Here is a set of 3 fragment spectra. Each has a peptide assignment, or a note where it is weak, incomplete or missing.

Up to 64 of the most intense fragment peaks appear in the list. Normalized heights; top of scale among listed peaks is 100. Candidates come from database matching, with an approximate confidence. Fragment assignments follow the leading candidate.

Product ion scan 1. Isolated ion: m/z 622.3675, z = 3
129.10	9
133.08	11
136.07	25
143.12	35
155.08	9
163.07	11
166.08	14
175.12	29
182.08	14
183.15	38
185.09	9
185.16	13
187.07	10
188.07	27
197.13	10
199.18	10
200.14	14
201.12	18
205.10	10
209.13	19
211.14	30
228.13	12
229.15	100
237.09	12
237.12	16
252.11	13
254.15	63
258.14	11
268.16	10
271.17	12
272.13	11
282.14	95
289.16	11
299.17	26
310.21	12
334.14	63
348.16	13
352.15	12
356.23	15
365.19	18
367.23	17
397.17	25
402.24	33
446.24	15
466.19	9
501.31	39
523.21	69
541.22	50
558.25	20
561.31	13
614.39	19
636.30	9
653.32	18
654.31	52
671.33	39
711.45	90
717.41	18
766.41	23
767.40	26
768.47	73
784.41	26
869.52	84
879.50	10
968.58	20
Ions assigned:
155.08  GP internal
175.12  y1
183.15  PL-CO internal
200.14  IN-CO internal
201.12  VT internal
211.14  PL internal
228.13  IN internal
258.14  SGL internal
268.16  GPL internal
271.17  a2
272.13  y2-NH3
282.14  b2-NH3
289.16  y2
299.17  b2
310.21  PLV internal
356.23  y6++
367.23  GPLV internal
397.17  b3-NH3
402.24  y3
501.31  y4
541.22  b5-NH3
558.25  b5
614.39  y5
653.32  b6-H2O
654.31  b6-NH3
671.33  b6
711.45  y6
766.41  b7-H2O
768.47  y7
784.41  b7
869.52  y8
879.50  b8-H2O
968.58  y9
Call: (+57.02)-QLDSGLLLVTGPLVINR (prob. 0.30)

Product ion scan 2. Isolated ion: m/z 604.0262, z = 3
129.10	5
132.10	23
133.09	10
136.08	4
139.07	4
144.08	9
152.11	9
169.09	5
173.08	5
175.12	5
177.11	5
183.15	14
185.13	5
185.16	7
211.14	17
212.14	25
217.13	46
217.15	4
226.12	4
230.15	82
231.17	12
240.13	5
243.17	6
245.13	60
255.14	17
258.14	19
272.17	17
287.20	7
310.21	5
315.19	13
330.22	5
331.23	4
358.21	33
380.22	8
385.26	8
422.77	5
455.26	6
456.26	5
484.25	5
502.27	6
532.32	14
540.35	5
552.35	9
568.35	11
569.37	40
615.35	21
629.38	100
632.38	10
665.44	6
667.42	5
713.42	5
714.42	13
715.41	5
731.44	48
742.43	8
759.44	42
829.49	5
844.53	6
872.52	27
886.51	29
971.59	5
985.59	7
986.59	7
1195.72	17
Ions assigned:
175.12  y1
230.15  a2
240.13  b2-H2O
255.14  y2-NH3
258.14  b2
272.17  y2
310.21  PLV internal
315.19  y5++
358.21  LPF internal
385.26  y3
455.26  PFLP internal
484.25  b4-H2O
502.27  b4
532.32  y4
568.35  PFLPL internal
615.35  b5
629.38  y5
667.42  PFLPLV internal
829.49  y7
886.51  y8
985.59  y9
986.59  y9 iso1
1195.72  y11
Call: (+57.02)-SLPFLPLVGSLPFLPR (prob. 0.70)

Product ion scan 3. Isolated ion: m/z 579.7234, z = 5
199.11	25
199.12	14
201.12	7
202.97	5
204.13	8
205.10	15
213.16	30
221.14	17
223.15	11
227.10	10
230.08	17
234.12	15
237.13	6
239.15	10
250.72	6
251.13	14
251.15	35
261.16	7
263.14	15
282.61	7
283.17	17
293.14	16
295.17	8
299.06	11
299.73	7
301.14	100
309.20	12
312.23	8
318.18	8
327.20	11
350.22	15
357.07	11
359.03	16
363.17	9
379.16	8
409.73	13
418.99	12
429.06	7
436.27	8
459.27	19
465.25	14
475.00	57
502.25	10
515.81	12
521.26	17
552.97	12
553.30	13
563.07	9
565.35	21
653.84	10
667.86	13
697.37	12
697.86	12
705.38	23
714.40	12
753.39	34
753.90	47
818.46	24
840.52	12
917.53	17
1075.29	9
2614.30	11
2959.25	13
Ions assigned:
204.13  y2
223.15  a2
251.15  b2
312.23  VIV internal
350.22  b3
409.73  y7++
436.27  y4-H2O
459.27  y8++
465.25  b4
502.25  LGH(+57.02)H internal
515.81  y9++
565.35  y10++
667.86  b11++
705.38  y6
753.39  b13++
753.90  b13++ iso1
818.46  y7
917.53  y8
Call: LHVDPENFRLLGNM(+15.99)IVIVLGH(+57.02)HLGK (prob. 0.30); LHVDPENFRLLGNM(+15.99)IVIVLGHH(+57.02)LGK (prob. 0.10)
Positional isomers that this scan does not fully resolve.

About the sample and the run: Digestion enzyme: trypsin. Fragmentation by HCD.